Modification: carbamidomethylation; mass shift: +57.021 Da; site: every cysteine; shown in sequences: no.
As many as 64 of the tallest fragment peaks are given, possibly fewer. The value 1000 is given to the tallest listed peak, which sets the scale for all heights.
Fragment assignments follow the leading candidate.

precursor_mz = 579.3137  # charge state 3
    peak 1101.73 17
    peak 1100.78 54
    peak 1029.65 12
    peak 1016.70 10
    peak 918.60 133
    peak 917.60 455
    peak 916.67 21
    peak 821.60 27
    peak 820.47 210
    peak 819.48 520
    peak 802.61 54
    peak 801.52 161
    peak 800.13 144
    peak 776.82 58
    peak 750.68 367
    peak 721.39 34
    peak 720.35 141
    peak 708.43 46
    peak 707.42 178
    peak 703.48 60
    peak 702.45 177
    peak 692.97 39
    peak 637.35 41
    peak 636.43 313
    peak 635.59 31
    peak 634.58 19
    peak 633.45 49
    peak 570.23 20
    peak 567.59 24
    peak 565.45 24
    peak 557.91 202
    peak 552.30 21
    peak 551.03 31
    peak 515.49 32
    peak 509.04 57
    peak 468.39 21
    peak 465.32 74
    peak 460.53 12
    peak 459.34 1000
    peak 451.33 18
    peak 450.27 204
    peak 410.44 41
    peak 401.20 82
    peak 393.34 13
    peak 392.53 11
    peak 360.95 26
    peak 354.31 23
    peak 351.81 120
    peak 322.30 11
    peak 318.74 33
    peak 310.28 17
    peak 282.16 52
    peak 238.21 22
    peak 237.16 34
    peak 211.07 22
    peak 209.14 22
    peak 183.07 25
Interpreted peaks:
| m/z | ion |
|---|---|
| 450.27 | y4 |
| 636.43 | y5 |
| 318.74 | y5 2+ |
| 707.42 | y6 |
| 354.31 | y6 2+ |
| 820.47 | y7 |
| 917.60 | y8 |
| 1016.70 | y9 |
| 509.04 | y9 2+ |
| 552.30 | y10 2+ |
| 692.97 | y13 2+ |
| 750.68 | y14 2+ |
| 800.13 | y15 2+ |
| 237.16 | b2 |
| 465.32 | b4 |
| 633.45 | b6 |
| 720.35 | b7 |
| 819.48 | b8 |
| 410.44 | b8 2+ |
| 916.67 | b9 |
| 1029.65 | b10 |
| 515.49 | b10 2+ |
| 1100.78 | b11 |
| 551.03 | b11 2+ |
| 702.45 | b7-H2O |
| 351.81 | b7-H2O 2+ |
| 801.52 | b8-H2O |
| 401.20 | b8-H2O 2+ |
| 209.14 | a2 |
| 451.33 | y4 iso1 |
| 634.58 | b6 iso1 |
| 637.35 | y5 iso1 |
| 703.48 | b7-H2O iso1 |
| 708.43 | y6 iso1 |
| 721.39 | b7 iso1 |
| 802.61 | b8-H2O iso1 |
| 821.60 | y7 iso1 |
| 918.60 | y8 iso1 |
| 1101.73 | b11 iso1 |
Peptide: HVDLPASVPLAWGAHR(+10.01) (99%)
Modifications: a heavy SILAC label on R16
Chemical formula: C73[13C]6H120N20[15N]4O20
Monoisotopic mass: 1734.9193 Da
Error: -0.0 ppm
Bond coverage: 11 of 15
Taxon: Staphylococcus aureus
Precursor neutral mass: 1734.919 Da
Residues the ladder does not order: P5-A6, G13-R16

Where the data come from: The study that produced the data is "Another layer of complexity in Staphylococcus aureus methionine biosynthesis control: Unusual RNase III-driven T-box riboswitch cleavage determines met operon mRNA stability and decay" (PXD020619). Sample organism: Staphylococcus aureus subsp. aureus str. Newman. Experimental condition: strain: Newman; material: cells; medium: chemically defined medium without methionine; treatment: methionine addition after methionine deprivation; dose: 10 mM methionine. The digesting enzyme was trypsin. Fragment m/z values are accurate only to about 0.5.